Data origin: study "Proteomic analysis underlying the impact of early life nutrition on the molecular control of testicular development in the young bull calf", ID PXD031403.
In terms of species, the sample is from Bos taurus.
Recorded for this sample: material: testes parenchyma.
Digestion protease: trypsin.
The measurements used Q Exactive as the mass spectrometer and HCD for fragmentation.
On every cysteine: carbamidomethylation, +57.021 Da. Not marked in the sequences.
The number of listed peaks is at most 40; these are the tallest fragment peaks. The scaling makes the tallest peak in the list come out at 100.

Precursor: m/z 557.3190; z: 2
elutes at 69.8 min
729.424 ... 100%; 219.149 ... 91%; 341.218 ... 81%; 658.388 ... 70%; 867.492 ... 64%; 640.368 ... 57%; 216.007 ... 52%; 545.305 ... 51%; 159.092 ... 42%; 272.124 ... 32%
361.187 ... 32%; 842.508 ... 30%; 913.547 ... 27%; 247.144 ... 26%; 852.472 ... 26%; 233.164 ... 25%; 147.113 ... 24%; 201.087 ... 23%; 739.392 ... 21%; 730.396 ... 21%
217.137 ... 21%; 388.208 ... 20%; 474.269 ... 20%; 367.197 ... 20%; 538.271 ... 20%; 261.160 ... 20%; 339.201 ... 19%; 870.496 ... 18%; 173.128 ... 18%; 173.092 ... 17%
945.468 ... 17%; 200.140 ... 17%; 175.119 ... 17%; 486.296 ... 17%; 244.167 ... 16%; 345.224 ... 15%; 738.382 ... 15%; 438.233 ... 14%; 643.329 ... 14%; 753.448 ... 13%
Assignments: 175.12: y1, 345.22: y3, 474.27: y4, 545.31: y5, 658.39: y6, 729.42: y7, 842.51: y8, 913.55: y9, 201.09: b2, 272.12: b3, 640.37: b7, 367.20: b4-H2O, 438.23: b5-H2O, 173.09: a2
Interpretation: EAALALAEGLR (prob. 99%)
Mods: none
Theoretical neutral mass: 1112.6190 Da
Share of listed intensity explained: 40%
Bond coverage: 8 of 10